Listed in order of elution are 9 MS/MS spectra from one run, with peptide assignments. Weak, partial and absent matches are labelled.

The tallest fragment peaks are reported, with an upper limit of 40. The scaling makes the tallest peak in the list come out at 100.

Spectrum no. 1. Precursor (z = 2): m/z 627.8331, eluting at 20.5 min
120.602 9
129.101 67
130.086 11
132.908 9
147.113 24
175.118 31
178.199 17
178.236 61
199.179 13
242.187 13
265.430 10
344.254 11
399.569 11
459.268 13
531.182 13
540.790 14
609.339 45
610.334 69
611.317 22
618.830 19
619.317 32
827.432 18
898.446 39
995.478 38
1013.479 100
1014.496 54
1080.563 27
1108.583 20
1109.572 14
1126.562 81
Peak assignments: {"147.113": "y1", "898.446": "y8", "1013.479": "y9", "1126.562": "y10", "242.187": "b2", "995.478": "b9", "129.101": "y1-H2O", "130.086": "y1-NH3", "618.830": "p-H2O++", "619.317": "p-NH3++"}
Proposed peptide: KLDASSEELLK plus a sodium ion in place of a proton (+21.982 Da), site not determined, 90%

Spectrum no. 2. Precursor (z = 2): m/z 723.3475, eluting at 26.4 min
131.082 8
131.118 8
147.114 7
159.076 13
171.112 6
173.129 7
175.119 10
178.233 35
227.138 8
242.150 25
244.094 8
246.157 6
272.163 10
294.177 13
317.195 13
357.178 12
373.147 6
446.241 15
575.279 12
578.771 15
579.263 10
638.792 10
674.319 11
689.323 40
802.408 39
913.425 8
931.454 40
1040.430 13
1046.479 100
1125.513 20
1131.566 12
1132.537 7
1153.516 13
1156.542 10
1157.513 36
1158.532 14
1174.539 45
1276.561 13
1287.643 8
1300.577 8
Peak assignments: no ion series assigned
Proposed peptide: unknown

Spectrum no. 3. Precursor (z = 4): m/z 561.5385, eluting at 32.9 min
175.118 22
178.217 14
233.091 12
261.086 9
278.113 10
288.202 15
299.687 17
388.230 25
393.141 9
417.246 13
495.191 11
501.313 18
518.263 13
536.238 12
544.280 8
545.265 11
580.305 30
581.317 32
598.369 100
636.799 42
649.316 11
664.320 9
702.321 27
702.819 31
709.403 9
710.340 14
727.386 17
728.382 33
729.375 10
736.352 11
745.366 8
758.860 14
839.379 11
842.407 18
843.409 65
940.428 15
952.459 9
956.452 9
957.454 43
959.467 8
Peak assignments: {"175.118": "y1", "388.230": "y3", "501.313": "y4", "598.369": "y5", "299.687": "y5++", "536.238": "b4", "649.316": "b5", "736.352": "b6", "636.799": "b11++", "702.321": "b12++", "758.860": "b13++", "709.403": "y6-NH3", "702.819": "b12++ iso1"}
Proposed peptide: KYEDISPTSHNMLQPLVNR selected as M+1, 99%

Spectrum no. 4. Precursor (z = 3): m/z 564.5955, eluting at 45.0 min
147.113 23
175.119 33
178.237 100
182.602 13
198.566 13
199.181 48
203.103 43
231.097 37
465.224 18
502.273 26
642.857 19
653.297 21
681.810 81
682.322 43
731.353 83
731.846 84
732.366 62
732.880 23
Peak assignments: {"175.119": "y1", "653.297": "y11++", "681.810": "y12++", "731.353": "y13++", "231.097": "b2", "203.103": "a2"}
Proposed peptide: TEVGPAPFAGYEEFR + a sodium ion in place of a proton (+21.982 Da) (site open), 40%

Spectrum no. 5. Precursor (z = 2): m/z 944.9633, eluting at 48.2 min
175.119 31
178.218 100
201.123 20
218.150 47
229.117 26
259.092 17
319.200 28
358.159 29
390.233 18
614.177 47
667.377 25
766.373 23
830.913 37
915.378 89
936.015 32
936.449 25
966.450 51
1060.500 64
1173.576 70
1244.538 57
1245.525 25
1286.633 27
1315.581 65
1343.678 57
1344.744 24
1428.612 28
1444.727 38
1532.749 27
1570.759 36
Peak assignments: {"218.150": "y2", "319.200": "y3", "390.233": "y4", "1060.500": "y10", "1173.576": "y11", "1343.678": "y13", "1444.727": "y14", "766.373": "y15++", "830.913": "y16++", "229.117": "b2", "358.159": "b3", "966.450": "b9", "1244.538": "b11", "1315.581": "b12", "201.123": "a2", "936.449": "p-NH3++"}
Proposed peptide: LDESTGLIDYDALAATAK and a sodium ion in place of a proton (+21.982 Da), position not fixed by the fragments, 90%

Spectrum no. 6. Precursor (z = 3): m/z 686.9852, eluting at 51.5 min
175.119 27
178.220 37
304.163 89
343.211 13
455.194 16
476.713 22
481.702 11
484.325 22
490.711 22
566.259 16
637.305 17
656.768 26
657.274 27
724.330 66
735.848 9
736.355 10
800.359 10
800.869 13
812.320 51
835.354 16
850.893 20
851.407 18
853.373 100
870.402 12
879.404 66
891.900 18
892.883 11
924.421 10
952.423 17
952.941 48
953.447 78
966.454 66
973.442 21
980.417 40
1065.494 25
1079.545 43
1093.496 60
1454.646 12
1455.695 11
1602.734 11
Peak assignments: {"175.119": "y1", "304.163": "y2", "566.259": "y4", "724.330": "y6", "853.373": "y7", "966.454": "y8", "1079.545": "y9", "850.893": "y15++", "879.404": "y16++", "952.941": "y17++", "812.320": "b8", "980.417": "b10", "1093.496": "b11", "835.354": "y7-H2O", "870.402": "y16-H2O++", "952.423": "a10", "1065.494": "a11", "953.447": "y17++ iso1"}
Proposed peptide: GPFGTESNPALIESAFDER and a sodium ion in place of a proton (+21.982 Da), position not fixed by the fragments, 90%

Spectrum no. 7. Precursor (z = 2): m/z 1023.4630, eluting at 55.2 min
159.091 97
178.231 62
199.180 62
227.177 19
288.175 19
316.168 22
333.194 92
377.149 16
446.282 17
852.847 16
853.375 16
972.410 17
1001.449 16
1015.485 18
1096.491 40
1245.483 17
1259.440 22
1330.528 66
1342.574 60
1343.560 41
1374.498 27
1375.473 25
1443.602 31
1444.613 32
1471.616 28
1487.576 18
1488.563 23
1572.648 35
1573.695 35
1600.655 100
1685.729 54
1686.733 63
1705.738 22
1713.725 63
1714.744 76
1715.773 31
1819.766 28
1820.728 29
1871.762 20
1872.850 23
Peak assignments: {"333.194": "y2", "446.282": "y3", "1330.528": "y11", "1443.602": "y12", "852.847": "y15++", "1819.766": "y16", "227.177": "b2", "1096.491": "b11", "1342.574": "b13", "1471.616": "b14", "1600.655": "b15", "1713.725": "b16", "316.168": "y2-NH3", "1572.648": "y13-H2O", "1686.733": "y15-H2O", "199.180": "a2", "377.149": "int(DGGF)", "159.091": "imm. W", "1444.613": "y12 iso1"}
Proposed peptide: LIDGGFIGEGDMDEELWK + a sodium ion in place of a proton (+21.982 Da) (site open), 90%

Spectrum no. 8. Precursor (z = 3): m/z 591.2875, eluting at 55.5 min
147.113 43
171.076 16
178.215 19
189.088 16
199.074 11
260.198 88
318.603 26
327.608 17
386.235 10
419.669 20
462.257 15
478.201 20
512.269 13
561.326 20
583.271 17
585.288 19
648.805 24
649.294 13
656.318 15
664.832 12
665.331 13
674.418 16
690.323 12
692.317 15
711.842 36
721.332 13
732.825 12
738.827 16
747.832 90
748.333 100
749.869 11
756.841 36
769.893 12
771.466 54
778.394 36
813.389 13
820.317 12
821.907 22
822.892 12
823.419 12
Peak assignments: {"147.113": "y1", "260.198": "y2", "462.257": "y4", "561.326": "y5", "674.418": "y6", "771.466": "y7", "386.235": "y7++", "664.832": "y12++", "749.869": "y14++", "778.394": "y15++", "821.907": "y16++", "656.318": "y12-NH3++", "813.389": "y16-NH3++", "199.074": "b2-H2O", "820.317": "b9-H2O", "189.088": "a2", "585.288": "p-H2O+++", "665.331": "y12++ iso1"}
Proposed peptide: ESGGLGDLAYPLVSDLK plus a calcium ion in place of two protons (+37.947 Da), site not determined, 90%

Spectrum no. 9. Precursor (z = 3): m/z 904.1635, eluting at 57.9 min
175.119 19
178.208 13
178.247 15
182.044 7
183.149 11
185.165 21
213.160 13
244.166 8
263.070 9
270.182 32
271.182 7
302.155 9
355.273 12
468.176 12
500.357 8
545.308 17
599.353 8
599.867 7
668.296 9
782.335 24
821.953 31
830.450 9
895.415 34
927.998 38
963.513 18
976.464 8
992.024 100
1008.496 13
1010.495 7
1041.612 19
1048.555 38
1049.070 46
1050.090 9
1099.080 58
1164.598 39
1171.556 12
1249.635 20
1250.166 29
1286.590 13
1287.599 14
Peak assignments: no ion series assigned
Proposed peptide: unassigned

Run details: The biological source of the sample is Pyropia haitanensis. Sample details: material: thalli; treatment: desiccation to 5% relative water content. The digestion used trypsin. Mass spectrometer Orbitrap Fusion Lumos, fragmentation HCD.